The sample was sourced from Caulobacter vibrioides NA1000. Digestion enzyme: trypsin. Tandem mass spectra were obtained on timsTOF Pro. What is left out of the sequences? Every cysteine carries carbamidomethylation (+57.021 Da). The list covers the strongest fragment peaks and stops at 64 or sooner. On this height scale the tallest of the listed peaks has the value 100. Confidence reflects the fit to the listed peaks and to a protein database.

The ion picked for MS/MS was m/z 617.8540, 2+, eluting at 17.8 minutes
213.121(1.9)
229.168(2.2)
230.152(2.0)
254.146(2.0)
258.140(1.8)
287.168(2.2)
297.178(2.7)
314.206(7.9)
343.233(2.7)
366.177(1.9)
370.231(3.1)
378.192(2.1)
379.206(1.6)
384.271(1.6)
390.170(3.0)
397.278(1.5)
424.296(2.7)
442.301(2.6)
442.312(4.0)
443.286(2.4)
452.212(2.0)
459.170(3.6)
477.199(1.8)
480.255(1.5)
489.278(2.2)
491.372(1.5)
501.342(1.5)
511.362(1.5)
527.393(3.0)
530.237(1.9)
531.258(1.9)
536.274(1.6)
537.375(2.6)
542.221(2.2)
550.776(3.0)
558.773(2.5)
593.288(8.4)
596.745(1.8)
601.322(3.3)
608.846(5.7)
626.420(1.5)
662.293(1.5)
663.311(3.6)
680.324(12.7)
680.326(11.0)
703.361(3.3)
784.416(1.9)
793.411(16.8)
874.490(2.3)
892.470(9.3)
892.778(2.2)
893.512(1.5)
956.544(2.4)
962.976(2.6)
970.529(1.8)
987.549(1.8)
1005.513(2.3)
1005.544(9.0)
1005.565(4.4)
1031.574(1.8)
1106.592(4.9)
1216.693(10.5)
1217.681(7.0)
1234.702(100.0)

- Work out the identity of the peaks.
  y4	378.19
y6	536.27
y7	593.29
y8	680.32
y9	793.41
y10	892.47
y11	1005.57
y12	1106.59
b2	230.15
b3	343.23
b4	442.30
b11	1031.57
y11-H2O	987.55
b2-NH3	213.12
b4-H2O	424.30
b5-H2O	537.38
precursor-H2O++	608.85
precursor	1234.70
internal TIV	314.21

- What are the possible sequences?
  KTIVLSGGTSSGK [99%]

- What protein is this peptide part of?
  Type IV secretory pathway, VirB11 ATPase (CCNA_02505, A0A0H3C9Y5), residues 159 to 171.

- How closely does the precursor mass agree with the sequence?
  m/z calculated: 617.8537. Resulting error: +0.5 ppm.